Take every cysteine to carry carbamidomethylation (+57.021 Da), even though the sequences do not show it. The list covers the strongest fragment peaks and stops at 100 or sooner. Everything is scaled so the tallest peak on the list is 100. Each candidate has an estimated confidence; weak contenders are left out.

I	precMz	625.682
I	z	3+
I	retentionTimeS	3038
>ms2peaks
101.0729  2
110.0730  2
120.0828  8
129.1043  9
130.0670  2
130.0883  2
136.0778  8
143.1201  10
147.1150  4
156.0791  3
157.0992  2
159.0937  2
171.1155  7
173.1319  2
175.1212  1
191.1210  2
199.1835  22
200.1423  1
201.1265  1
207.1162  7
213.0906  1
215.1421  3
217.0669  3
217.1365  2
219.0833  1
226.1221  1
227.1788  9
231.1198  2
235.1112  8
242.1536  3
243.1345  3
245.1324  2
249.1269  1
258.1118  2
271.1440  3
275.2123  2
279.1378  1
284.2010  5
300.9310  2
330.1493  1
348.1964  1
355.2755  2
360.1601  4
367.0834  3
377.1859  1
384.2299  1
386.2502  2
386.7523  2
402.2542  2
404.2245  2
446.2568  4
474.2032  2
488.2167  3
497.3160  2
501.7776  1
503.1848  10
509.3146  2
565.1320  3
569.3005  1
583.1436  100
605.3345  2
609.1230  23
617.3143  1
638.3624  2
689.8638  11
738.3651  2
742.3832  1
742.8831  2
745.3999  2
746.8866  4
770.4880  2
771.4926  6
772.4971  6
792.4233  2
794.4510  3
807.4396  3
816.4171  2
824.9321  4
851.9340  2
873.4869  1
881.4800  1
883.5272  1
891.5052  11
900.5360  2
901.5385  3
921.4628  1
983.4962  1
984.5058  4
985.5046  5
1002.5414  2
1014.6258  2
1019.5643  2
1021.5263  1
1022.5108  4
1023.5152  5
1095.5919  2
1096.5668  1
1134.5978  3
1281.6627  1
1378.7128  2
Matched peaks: 101.07 (Imm-Q), 120.08 (Imm-F), 129.10 (y1-H2O), 130.09 (y1-NH3), 136.08 (Imm-Y), 147.12 (y1), 199.18 (a2), 227.18 (b2), 271.14 (internal GVN), 275.21 (y2), 284.20 (b3), 360.16 (internal PFD), 384.23 (internal LGVN), 446.26 (y8^2+), 474.20 (internal NPFD), 497.32 (b5), 501.78 (y9-NH3^2+), 509.31 (y4), 638.36 (y5), 689.86 (y12^2+), 738.37 (y13-NH3^2+), 746.89 (y13^2+), 794.45 (y7), 816.42 (y15-NH3^2+), 824.93 (y15^2+), 873.49 (y8-H2O), 881.48 (y16^2+), 891.51 (y8), 1002.54 (y9-NH3), 1019.56 (y9), 1134.60 (y10), 1281.66 (y11), 1378.71 (y12)
Ranking:
1) LLGVNPFDQPGVEAYKK (confidence 99%)
Modifications: none
Theoretical neutral mass: 1873.9938 Da
Matched intensity: 33%
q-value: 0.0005
Protein match: Glucose-6-phosphate isomerase (pgi, A0A1D2LA04)
Termini: one end was not made by the enzyme
Order taken from the database: G11-V12, A14-Y15

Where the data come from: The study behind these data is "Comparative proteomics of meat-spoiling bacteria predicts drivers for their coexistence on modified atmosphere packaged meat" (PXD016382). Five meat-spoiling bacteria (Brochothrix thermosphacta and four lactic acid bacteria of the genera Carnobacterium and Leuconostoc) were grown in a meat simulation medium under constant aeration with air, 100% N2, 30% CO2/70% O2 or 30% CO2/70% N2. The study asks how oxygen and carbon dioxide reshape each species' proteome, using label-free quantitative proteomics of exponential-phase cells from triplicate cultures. Sample details: material: bacterial cells; medium: meat simulation medium; time: exponential growth phase. For digestion, trypsin was used. Instrument: Q Exactive HF-X (fragmentation by HCD).